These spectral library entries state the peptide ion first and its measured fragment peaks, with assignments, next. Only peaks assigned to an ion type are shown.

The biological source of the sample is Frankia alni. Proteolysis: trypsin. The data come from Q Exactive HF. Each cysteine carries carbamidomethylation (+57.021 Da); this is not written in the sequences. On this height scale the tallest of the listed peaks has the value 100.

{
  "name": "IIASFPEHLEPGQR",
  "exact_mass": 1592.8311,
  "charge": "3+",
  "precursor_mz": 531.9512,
  "mz_values": [110.071,120.081,157.134,158.093,159.076,175.119,185.129,199.109,199.180,227.102,227.175,251.150,267.110,298.212,364.162,418.722,440.225,457.251,474.235,477.245,483.243,522.766,568.281,586.295,605.306,606.289,639.820,648.816,675.330,684.339,699.378,740.880,836.435,965.479,1062.533],
  "intensity_values": [11,36,2,1,2,10,4,2,100,6,29,2,1,2,7,30,3,56,1,4,4,6,2,22,21,9,2,8,8,45,24,6,23,7,36],
  "ann": ["imm. H","imm. F","internal-IA-CO","y1-NH3","internal-AS","y1","internal-IA","internal-PE-CO","a2","internal-PE","b2","internal-HL","internal-EH","b3","internal-PEH","y7++","y4-NH3","y4","y8-H2O++","internal-PEHL","y8++","y9-H2O++","y5-H2O","y5","y10++","internal-PEHLE","y11-H2O++","y11++","y12-H2O++","y12++","y6","y13++","y7","y8","y9"]
}
Estimated probability: 0.99

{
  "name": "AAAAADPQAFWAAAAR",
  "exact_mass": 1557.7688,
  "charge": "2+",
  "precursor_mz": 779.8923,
  "mz_values": [115.087,120.080,143.081,159.091,175.119,187.071,213.086,214.118,219.113,226.119,246.154,257.161,258.107,285.155,297.156,317.192,328.198,329.145,355.161,356.193,388.230,443.223,444.223,453.208,459.267,471.216,536.266,544.785,645.346,696.326,792.416,863.454,991.506,1088.562,1203.590,1274.628,1345.674],
  "intensity_values": [10,6,30,1,14,1,1,51,14,7,3,12,6,29,5,4,5,16,2,11,6,1,3,2,10,5,2,14,15,1,16,14,4,100,22,15,4],
  "ann": ["a2","imm. F","b2","imm. W","y1","internal-AD","internal-DP","b3","internal-AF","internal-PQ","y2","a4","internal-AAD","b4","internal-PQA","y3","a5","internal-AAAD","internal-AADP","b5","y4","a6","internal-PQAF","b6-H2O","y5","b6","y10-NH3++","y10++","y6","b8","y7","y8","y9","y10","y11","y12","y13"]
}
Estimated probability: 0.99

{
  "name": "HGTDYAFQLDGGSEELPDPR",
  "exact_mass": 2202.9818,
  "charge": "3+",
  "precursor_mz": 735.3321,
  "mz_values": [158.093,175.119,189.087,213.087,217.081,242.629,255.146,259.094,272.171,276.134,396.669,411.158,460.694,484.250,504.241,574.224,597.336,617.263,627.255,645.262,726.374,792.331,855.423,920.387,942.450,999.476,1033.461,1056.493,1148.487,1171.520,1262.543,1263.539,1284.606,1607.642],
  "intensity_values": [1,8,1,2,2,2,2,1,100,7,2,1,2,10,1,6,6,1,2,35,7,15,7,20,2,4,3,11,3,9,2,2,2,2],
  "ann": ["y1-NH3","y1","internal-TD-CO","internal-PD","internal-TD","y4++","y2-NH3","internal-EE","y2","internal-FQ","b7++","b4","b8++","y4","internal-FQLD","b5","y5","a6","b6-H2O","b6","y6","b7","y7","b8","y8","y9","b9","y10","b10","y11","b12","b12 isotope","y12","b15"]
}
Estimated probability: 0.99

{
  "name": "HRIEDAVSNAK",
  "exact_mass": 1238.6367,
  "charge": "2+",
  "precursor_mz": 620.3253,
  "mz_values": [110.071,129.102,130.087,147.113,202.083,218.150,315.170,361.682,402.198,411.214,419.224,445.730,454.735,502.749,511.758,547.271,589.334,611.318,611.816,651.321,722.357,821.425,890.441,908.461,946.475,1022.498,1093.540],
  "intensity_values": [19,95,24,96,15,100,19,15,29,30,92,18,59,48,56,28,29,54,88,92,58,84,18,29,18,81,24],
  "ann": ["imm. H","y1-H2O","y1-NH3","y1","internal-SN","y2","y3-NH3","b6++","y4-NH3","b7++","y4","b8-H2O++","b8++","b9-H2O++","b9++","b10++","y6","p-H2O++","p-NH3++","b5","b6","b7","b8-H2O","b8","y9","b9","b10"]
}
Estimated probability: 0.99

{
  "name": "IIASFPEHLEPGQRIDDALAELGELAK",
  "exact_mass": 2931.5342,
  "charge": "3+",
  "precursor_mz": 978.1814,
  "mz_values": [218.150,227.175,298.212,331.233,364.163,367.234,385.245,419.229,504.316,514.303,517.298,532.314,606.287,630.382,830.461,895.461,898.481,902.458,902.798,940.493,959.989,963.000,972.515,1008.534,1014.584,1019.547,1052.028,1052.532,1087.557,1088.077,1129.603,1137.580,1152.095,1152.595,1192.112,1192.619,1201.130,1208.627,1274.660,1301.672,1318.169,1344.685,1345.169,1353.679,1795.977],
  "intensity_values": [12,34,13,10,5,15,9,7,5,9,9,5,12,9,7,6,42,6,29,13,9,11,10,5,21,18,5,8,5,20,10,24,11,20,5,10,100,5,12,13,11,7,6,44,9],
  "ann": ["y2","b2","b3","y3","internal-PEH","b4-H2O","b4","internal-IASF","a5","b5-H2O","y5","b5","internal-PEHLE","y6","y8","b8","y17++","b16++","y25+++","y26+++","b17++","y18++","p-NH3+++","b9","y10","y19++","b19++","b19++ isotope","b20++","y20++","y11","b10","b21++","y21++","y22-H2O++","y22-NH3++","y22++","b22++","y23++","b24++","y24++","y25-H2O++","y25-NH3++","y25++","y17"]
}
Estimated probability: 0.99